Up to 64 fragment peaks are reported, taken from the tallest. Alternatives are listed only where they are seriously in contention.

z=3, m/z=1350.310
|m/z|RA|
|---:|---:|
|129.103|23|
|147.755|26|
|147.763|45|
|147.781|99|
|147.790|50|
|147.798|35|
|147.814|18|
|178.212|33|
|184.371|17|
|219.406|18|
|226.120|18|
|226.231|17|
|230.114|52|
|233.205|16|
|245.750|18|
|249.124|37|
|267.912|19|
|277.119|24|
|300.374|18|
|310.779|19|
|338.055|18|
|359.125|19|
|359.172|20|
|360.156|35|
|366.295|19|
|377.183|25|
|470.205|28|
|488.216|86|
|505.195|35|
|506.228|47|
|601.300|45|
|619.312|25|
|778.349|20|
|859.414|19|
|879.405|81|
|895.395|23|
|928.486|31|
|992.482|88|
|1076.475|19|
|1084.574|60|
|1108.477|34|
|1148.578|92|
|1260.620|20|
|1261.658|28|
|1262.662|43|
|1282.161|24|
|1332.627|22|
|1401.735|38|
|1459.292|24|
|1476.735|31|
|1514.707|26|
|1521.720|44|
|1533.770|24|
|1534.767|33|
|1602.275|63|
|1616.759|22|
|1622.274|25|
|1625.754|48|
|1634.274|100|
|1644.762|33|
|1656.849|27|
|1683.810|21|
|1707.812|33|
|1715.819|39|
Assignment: no reliable match
Neutral mass: 4047.908 Da

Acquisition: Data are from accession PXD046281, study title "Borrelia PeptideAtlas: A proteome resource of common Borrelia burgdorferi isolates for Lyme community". Species of origin: Borreliella burgdorferi. Sample conditions: run type: fraction series; strain: B31-5A4; extract: total proteome, high pH reversed-phase fractionation; fraction: fraction 9.